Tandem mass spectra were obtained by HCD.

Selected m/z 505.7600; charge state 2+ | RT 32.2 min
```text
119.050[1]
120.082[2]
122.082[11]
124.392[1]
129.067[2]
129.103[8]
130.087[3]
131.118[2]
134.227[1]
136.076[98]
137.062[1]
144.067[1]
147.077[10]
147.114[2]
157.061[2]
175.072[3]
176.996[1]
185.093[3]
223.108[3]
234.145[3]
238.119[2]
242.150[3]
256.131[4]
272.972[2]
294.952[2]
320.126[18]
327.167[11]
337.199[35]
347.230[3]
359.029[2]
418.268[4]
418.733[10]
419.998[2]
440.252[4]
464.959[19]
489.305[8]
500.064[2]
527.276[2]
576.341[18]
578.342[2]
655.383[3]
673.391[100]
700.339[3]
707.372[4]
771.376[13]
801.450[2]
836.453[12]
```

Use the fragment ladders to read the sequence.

The neutral mass is 1009.505 Da for the 2+ precursor at m/z 505.7600.

Stepping through the y ions from the C-terminus, beginning from water plus a proton (19.018):
y1 147.114: +128.096 = K
y2 234.145: +87.031 = S
y3 347.230: +113.085 = L/I
y4 418.268: +71.038 = A
y5 489.305: +71.037 = A
y6 576.341: +87.036 = S
y7 673.391: +97.050 = P
y8 836.453: +163.062 = Y
Beyond the last y ion, up to the whole peptide (MH+): 174.06 = maybe S + S

Result: [174.06 Da]YPSAALSK, incomplete where a mass is shown. Each L may be isoleucine.

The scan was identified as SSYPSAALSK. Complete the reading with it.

The gap of 174.06 is SS, calculated 174.064.
The whole peptide comes to 1009.508 Da, against 1009.505 measured.

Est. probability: 0.90
Fragment annotation: y1+ +K 147.114 | y2+ +S 234.145 | y3+ +L 347.230 | y4+ +A 418.268 | y5+ +A 489.305 | y6+ +S 576.341 | y7+ +P 673.391 | y7++ 337.199 | y8+ +Y 836.453 | y8++ 418.733 | b2+ +SS 175.072 | y1-H2O+ 129.103 | y1-NH3+ 130.087 | y7-H2O+ 655.383 | b2-H2O+ 157.061 | b3-H2O+ 320.126 | a2+ 147.077 | int(PS) 185.093 | int(PSA-H2O) 238.119 | int(PSA) 256.131 | int(PSAA) 327.167 | int(PSAAL) 440.252 | imm. Y 136.076